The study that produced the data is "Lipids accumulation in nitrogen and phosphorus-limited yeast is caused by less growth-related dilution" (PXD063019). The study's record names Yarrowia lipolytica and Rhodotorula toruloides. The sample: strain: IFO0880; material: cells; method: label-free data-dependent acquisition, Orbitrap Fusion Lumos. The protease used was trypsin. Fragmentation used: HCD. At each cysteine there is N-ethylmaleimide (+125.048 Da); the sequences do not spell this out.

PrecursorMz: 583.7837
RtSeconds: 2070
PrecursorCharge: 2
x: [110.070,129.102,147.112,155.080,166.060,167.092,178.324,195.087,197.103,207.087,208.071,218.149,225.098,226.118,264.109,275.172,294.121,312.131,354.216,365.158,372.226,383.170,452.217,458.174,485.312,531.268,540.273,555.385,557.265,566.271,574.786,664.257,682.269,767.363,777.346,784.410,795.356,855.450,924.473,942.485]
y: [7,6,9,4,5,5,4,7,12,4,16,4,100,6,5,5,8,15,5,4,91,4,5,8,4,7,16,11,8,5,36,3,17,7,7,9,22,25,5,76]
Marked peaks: 110.070 is immonium H, 129.102 is y1-H2O, 147.112 is y1, 197.103 is a2, 207.087 is b2-H2O, 218.149 is y2, 225.098 is b2, 226.118 is internal-PGA, 275.172 is y3, 294.121 is b3-H2O, 312.131 is b3, 354.216 is y4-H2O, 365.158 is b4-H2O, 372.226 is y4, 383.170 is b4, 458.174 is internal-SACA, 485.312 is y5, 531.268 is y10-H2O++, 540.273 is y10++, 574.786 is precursor-H2O++, 664.257 is b6-H2O, 682.269 is b6, 767.363 is y7-NH3, 777.346 is b7-H2O, 784.410 is y7, 795.356 is b7, 855.450 is y8, 924.473 is y9-H2O, 942.485 is y9
Top candidate: SHSACAIPGAK [99%]
Intensity explained: 88%
Precursor neutral mass: 1165.553 Da
Peptide ends: one end was not made by the enzyme
Order taken from the database: C5-A6